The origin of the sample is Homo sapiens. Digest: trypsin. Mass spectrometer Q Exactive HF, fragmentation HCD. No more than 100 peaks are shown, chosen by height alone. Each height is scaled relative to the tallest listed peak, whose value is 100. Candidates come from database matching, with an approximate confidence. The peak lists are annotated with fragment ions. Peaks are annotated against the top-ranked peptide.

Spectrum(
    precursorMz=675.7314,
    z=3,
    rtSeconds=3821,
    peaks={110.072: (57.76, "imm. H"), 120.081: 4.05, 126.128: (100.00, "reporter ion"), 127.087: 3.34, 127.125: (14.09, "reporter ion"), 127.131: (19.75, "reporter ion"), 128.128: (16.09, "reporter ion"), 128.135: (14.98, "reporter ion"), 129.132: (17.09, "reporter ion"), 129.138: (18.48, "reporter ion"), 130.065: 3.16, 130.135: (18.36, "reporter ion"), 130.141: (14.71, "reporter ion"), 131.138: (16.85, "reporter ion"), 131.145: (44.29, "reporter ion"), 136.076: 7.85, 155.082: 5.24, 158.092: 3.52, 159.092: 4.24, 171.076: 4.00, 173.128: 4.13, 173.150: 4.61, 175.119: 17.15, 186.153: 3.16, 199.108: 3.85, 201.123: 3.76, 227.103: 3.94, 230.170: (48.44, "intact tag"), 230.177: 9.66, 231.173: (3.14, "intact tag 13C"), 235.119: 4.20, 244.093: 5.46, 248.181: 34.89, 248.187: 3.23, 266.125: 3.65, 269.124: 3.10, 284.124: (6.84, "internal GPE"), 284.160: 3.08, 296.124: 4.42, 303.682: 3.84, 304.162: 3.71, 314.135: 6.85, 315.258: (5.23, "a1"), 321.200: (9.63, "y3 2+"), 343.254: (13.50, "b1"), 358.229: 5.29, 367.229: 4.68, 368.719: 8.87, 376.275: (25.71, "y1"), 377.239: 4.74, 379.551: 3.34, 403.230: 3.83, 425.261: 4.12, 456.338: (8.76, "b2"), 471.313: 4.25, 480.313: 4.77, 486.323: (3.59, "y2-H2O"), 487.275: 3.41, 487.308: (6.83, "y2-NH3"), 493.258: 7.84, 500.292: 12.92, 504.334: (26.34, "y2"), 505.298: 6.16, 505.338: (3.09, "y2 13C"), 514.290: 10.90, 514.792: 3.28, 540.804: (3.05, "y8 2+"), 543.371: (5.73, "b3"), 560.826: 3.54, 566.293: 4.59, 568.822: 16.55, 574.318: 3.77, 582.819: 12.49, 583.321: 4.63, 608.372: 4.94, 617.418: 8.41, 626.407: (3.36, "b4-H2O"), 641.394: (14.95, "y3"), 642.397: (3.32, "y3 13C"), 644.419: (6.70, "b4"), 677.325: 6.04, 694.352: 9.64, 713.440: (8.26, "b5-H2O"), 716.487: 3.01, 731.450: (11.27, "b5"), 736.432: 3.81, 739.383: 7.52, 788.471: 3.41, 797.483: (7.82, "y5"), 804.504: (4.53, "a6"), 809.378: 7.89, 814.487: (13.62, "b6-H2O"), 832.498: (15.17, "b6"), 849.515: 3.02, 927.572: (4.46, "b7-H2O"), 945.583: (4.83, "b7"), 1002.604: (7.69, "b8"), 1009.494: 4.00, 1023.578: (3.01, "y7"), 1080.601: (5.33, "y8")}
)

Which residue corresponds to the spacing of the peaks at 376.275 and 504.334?
The spacing of 128.059 matches glutamine (Q), whose residue mass is 128.059.

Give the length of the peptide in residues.
15 amino acid residues.

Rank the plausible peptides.
(tmt)-ILSTSTIGPEGVHQK(tmt), confident, 99%